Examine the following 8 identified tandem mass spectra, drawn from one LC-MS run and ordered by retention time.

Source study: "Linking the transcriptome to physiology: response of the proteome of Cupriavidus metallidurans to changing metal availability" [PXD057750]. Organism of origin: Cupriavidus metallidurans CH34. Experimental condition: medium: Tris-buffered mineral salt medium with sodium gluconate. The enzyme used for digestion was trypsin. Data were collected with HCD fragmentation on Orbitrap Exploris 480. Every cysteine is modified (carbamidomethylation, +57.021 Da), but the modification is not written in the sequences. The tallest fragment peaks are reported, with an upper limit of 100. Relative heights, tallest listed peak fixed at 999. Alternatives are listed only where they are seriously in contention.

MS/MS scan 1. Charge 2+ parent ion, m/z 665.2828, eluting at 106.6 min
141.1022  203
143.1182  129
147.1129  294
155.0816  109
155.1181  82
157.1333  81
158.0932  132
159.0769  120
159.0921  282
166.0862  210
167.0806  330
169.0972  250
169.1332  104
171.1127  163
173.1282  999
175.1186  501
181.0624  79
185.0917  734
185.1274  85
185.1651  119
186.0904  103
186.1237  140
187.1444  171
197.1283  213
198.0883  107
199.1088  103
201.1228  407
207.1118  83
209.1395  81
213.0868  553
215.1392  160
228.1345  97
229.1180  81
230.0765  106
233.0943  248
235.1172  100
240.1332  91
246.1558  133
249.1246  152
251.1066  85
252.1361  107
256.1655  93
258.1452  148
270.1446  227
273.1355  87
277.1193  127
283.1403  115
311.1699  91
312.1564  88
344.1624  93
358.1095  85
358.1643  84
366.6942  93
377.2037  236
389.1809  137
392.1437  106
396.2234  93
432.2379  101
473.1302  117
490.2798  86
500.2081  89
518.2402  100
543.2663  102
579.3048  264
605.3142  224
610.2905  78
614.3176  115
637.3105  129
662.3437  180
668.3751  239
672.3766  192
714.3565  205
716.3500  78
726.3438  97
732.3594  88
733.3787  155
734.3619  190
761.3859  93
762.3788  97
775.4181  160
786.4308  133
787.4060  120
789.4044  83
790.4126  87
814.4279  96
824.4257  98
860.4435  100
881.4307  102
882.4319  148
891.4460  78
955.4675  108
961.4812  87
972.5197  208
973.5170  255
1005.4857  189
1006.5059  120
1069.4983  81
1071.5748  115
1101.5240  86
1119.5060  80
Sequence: EMDDLM(+15.99)FAWR
P(correct): 0.90
Also possible: none in contention
Precursor error: -1.4 ppm; Order not fixed by the main ion series: E1-M2, D3-L5, A8-W9
Peaks accounted for: 158.0932 (y1-NH3), 159.0921 (W immonium), 175.1186 (y1), 233.0943 (a2), 358.1095 (b3-H2O), 432.2379 (y3), 473.1302 (b4-H2O), 579.3048 (y4), 662.3437 (y5-CH4SO), 726.3438 (y5), 1005.4857 (y8-CH4SO), 1069.4983 (y8)

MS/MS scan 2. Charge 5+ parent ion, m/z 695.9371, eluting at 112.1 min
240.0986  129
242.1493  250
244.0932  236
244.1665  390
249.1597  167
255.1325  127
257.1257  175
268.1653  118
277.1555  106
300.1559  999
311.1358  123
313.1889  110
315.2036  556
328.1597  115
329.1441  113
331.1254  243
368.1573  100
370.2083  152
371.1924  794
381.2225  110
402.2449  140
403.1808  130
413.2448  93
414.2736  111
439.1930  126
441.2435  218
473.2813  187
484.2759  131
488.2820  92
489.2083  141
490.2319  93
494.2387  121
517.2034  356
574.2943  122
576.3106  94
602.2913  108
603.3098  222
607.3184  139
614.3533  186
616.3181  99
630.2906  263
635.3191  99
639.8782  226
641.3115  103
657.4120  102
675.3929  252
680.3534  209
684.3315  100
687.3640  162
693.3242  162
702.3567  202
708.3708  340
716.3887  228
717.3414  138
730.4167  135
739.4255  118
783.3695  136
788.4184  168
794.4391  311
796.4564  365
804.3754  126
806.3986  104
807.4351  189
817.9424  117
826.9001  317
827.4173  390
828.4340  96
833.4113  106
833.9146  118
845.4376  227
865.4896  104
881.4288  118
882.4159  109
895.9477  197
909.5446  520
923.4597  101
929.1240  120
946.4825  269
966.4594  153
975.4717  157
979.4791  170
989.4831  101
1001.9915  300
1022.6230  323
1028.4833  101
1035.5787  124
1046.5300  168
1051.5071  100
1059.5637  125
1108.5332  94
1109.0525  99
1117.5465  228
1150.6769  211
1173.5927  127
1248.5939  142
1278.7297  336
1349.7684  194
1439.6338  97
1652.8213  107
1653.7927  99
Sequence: SGGEWISSIDVENVAAAHPAVHMAACISAYHPK
P(correct): 0.90
Also possible: none in contention
Precursor error: +1.2 ppm; Order not fixed by the main ion series: S1-E4, S7-E12, A16-H18, P19-V21, C26-I27, S28-Y30, P32-K33
Peaks accounted for: 244.1665 (y2), 331.1254 (b4), 381.2225 (y3), 489.2083 (a5), 517.2034 (b5), 602.2913 (a6), 630.2906 (b6), 684.3315 (y12-H2O²⁺), 693.3242 (y12²⁺), 702.3567 (y6), 826.9001 (y15²⁺), 966.4594 (y18²⁺), 975.4717 (y8), 1001.9915 (y19²⁺), 1028.4833 (y9-H2O), 1051.5071 (y20²⁺), 1108.5332 (y21²⁺), 1117.5465 (y10), 1248.5939 (y11), 1652.8213 (y15)

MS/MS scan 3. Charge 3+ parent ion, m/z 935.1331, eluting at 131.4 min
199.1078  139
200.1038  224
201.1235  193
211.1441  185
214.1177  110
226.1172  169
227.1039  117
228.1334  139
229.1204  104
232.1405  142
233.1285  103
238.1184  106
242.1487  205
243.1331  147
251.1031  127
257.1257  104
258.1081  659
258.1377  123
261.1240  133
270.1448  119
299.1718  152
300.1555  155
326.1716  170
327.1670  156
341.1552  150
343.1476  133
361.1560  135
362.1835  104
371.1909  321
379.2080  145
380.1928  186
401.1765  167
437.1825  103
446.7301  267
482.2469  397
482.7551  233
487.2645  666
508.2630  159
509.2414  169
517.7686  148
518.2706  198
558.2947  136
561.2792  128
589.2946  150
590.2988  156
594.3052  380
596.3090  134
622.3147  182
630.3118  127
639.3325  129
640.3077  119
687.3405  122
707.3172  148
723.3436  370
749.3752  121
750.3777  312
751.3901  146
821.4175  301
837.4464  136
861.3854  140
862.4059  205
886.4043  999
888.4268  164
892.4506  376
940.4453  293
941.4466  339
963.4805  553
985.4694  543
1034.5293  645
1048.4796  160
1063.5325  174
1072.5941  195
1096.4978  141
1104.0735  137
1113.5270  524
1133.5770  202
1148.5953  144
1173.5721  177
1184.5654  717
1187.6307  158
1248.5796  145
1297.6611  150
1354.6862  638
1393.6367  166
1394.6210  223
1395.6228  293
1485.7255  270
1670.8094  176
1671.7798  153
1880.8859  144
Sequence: EIHELQAAAAVGQMGLAQVYESQFGR
P(correct): 0.95
Also possible: none in contention
Precursor error: +0.6 ppm; Order not fixed by the main ion series: E1-I2, G12-Q13, S22-Q23, G25-R26
Peaks accounted for: 200.1038 (internal-QA), 214.1177 (internal-AAA), 228.1334 (internal-QV), 232.1405 (y2), 242.1487 (internal-LQ), 243.1331 (b2), 299.1718 (internal-AQV), 362.1835 (b3-H2O), 371.1909 (internal-ELQ), 379.2080 (y3), 380.1928 (b3), 446.7301 (b8²⁺), 482.2469 (b9²⁺), 509.2414 (b4), 517.7686 (b10²⁺), 558.2947 (b11-H2O²⁺), 594.3052 (y5), 622.3147 (b5), 723.3436 (y6), 750.3777 (b6), 821.4175 (b7), 886.4043 (y7), 892.4506 (b8), 963.4805 (b9), 985.4694 (y8), 1034.5293 (b10), 1096.4978 (y9-NH3), 1113.5270 (y9), 1133.5770 (b11), 1173.5721 (b12-NH3), 1184.5654 (y10), 1297.6611 (y11), 1354.6862 (y12), 1485.7255 (y13), 1670.8094 (y15)
Probably mixed in: ICSIFEAWGGADWEAR (2+, m/z 934.43): 361.1560 (b3), 561.2792 (y4), 861.3854 (y8), 1394.6210 (y12)

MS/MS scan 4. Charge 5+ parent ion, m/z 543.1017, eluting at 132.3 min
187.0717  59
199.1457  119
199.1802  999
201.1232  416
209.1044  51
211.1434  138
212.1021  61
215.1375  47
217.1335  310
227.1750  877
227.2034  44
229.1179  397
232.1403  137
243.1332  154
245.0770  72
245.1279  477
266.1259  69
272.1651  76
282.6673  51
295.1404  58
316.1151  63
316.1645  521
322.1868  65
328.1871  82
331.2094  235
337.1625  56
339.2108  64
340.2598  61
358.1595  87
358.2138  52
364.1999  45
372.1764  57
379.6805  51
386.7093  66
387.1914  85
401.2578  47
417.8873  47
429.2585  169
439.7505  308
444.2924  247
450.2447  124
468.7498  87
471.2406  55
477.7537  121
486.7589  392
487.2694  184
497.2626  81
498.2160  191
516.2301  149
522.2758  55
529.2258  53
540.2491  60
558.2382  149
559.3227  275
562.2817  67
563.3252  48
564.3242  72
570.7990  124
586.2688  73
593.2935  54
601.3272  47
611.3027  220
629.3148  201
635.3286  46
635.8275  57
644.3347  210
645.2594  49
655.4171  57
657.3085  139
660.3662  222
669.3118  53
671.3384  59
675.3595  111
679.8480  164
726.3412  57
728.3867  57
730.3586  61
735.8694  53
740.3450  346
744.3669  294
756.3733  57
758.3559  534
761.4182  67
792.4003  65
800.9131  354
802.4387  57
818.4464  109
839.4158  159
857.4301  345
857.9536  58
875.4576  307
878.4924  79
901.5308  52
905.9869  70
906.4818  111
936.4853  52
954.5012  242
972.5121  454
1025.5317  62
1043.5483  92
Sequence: LLLAHQPQPILEAFFDHAELRPR
P(correct): 0.90
Also possible: none in contention
Precursor error: +0.5 ppm; Order not fixed by the main ion series: A4-Q8, P9-I10, H17-R23
Peaks accounted for: 199.1802 (a2), 227.1750 (b2), 322.1868 (internal-LAH), 337.1625 (internal-AHQ), 340.2598 (b3), 439.7505 (y7²⁺), 450.2447 (internal-LAHQ), 497.2626 (y8²⁺), 562.2817 (y9-NH3²⁺), 570.7990 (y9²⁺), 635.3286 (y10-H2O²⁺), 635.8275 (y10-NH3²⁺), 644.3347 (y10²⁺), 671.3384 (y11-NH3²⁺), 679.8480 (y11²⁺), 735.8694 (y12-NH3²⁺), 744.3669 (y12²⁺), 792.4003 (y13-NH3²⁺), 800.9131 (y13²⁺), 878.4924 (y7), 901.5308 (b8), 905.9869 (y15²⁺), 906.4818 (y15²⁺ M+1)
Probably mixed in: LIIPFAPGGTTDIVGR (3+, m/z 542.98): 232.1403 (y2), 331.2094 (y3), 444.2924 (y4), 559.3227 (y5), 655.4171 (b6), 660.3662 (y6), 761.4182 (y7), 875.4576 (y9), 972.5121 (y10), 1043.5483 (y11)

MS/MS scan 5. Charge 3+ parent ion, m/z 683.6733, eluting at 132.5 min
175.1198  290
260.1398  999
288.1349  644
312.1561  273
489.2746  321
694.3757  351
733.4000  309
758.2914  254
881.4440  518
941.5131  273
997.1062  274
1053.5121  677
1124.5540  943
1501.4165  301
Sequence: TWTTLGQHADMIFCLVR
P(correct): 0.90
Also possible: none in contention
Precursor error: +0.4 ppm; Order not fixed by the main ion series: T1-W2, T3-H8, D10-I12, F13-V16
Peaks accounted for: 175.1198 (y1), 260.1398 (a2), 288.1349 (b2), 694.3757 (y5), 881.4440 (y15²⁺), 1053.5121 (y8), 1124.5540 (y9)

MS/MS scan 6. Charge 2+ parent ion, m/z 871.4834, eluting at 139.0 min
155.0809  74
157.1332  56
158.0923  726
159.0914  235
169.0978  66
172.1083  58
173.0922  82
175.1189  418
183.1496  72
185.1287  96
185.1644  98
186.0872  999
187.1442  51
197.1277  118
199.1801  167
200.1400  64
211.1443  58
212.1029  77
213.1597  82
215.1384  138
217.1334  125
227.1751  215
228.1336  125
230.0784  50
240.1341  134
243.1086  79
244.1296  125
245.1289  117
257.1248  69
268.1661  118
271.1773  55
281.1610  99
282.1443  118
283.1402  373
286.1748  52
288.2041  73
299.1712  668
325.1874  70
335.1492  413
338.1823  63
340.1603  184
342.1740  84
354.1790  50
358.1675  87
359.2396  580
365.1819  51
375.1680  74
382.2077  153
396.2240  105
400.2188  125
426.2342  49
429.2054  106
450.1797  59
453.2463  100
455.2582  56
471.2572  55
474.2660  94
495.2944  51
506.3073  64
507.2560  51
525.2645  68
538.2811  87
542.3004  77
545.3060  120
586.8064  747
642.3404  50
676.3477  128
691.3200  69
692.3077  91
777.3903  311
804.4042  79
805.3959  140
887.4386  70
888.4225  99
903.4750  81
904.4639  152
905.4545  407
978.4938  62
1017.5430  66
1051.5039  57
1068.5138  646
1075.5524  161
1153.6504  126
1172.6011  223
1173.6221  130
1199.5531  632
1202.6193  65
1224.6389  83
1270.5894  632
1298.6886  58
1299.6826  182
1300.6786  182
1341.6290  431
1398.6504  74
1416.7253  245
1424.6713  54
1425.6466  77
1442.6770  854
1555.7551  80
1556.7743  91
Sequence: LIVPFPPGQATDIFAR
P(correct): 0.90
Also possible: none in contention
Precursor error: -2.3 ppm; Order not fixed by the main ion series: P4-F5, G8-D12, I13-A15
Peaks accounted for: 158.0923 (y1-NH3), 175.1189 (y1), 199.1801 (a2), 227.1751 (b2), 506.3073 (y4), 538.2811 (y10²⁺), 586.8064 (y11²⁺), 903.4750 (y8-H2O), 978.4938 (y9), 1075.5524 (y10), 1172.6011 (y11), 1416.7253 (y13)
Probably mixed in: LVQNWVDGVEVAPGQIVLLENCR (3+, m/z 870.12): 213.1597 (b2), 335.1492 (y2), 455.2582 (b4), 691.3200 (y5), 804.4042 (y6), 1298.6886 (y11)

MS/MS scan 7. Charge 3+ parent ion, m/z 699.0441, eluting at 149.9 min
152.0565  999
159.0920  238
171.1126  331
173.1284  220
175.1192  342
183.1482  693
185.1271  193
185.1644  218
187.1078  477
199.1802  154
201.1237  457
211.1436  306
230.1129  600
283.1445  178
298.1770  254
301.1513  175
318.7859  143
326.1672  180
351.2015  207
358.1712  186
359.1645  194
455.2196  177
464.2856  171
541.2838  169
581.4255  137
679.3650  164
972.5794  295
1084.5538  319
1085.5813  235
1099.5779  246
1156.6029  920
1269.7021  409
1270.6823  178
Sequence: TQADPTVLLGGLDFEHLLR
P(correct): 0.90
Also possible: none in contention
Precursor error: -0.2 ppm; Order not fixed by the main ion series: T1-Q2, D4-L8, G11-L18
Peaks accounted for: 175.1192 (y1), 230.1129 (b2), 283.1445 (b3-H2O), 298.1770 (internal-PTV), 301.1513 (b3), 541.2838 (y9-H2O²⁺), 1099.5779 (y9), 1156.6029 (y10), 1269.7021 (y11)

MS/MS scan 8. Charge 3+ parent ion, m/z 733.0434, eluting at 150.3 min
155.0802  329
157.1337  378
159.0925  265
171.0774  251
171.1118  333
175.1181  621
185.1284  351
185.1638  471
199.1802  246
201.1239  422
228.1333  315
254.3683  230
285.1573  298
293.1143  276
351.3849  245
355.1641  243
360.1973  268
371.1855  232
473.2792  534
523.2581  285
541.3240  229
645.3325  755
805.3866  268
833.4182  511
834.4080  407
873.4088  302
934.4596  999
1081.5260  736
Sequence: LDFNTEGLLIFTTSGDIANR
P(correct): 0.90
Also possible: none in contention
Precursor error: +1.0 ppm; Order not fixed by the main ion series: L1-I10, T13-S14, G15-D16, A18-N19
Peaks accounted for: 157.1337 (internal-IA-CO), 171.1118 (internal-GL), 175.1181 (y1), 185.1284 (internal-IA), 201.1239 (a2), 360.1973 (y3), 473.2792 (y4), 645.3325 (y6), 833.4182 (y8), 873.4088 (b8-NH3), 934.4596 (y9), 1081.5260 (y10)